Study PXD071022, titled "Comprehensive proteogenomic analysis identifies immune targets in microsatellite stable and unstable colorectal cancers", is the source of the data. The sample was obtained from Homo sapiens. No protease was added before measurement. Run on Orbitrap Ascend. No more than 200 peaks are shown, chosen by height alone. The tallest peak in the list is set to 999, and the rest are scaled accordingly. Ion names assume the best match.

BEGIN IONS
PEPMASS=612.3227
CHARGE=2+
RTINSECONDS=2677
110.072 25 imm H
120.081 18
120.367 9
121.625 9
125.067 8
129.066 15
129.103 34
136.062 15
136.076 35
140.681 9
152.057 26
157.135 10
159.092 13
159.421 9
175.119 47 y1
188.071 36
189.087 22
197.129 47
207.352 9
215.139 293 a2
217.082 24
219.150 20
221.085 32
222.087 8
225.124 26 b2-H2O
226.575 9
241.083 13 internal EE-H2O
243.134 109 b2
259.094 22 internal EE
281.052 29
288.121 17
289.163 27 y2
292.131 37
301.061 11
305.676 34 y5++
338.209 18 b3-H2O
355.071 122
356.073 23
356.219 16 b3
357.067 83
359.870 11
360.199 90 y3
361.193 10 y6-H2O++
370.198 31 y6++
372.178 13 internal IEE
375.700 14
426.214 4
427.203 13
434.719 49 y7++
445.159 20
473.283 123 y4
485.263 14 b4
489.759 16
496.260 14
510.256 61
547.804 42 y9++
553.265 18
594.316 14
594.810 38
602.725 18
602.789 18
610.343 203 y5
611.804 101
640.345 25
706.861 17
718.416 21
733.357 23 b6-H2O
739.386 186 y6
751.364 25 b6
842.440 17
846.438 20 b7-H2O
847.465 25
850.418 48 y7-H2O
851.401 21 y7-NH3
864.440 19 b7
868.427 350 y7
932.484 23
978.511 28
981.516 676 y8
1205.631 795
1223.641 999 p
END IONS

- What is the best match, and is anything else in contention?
  EIIEEHLANR
Posterior probability: 99%
Other contenders: none

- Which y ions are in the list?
  y1, y2, y3, y4, y5, y6, y7, y8 and y9.

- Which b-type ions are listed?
  b2, b3, b4, b6 and b7.

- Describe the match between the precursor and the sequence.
  m/z calculated: 612.3226. Resulting error: +0.2 ppm.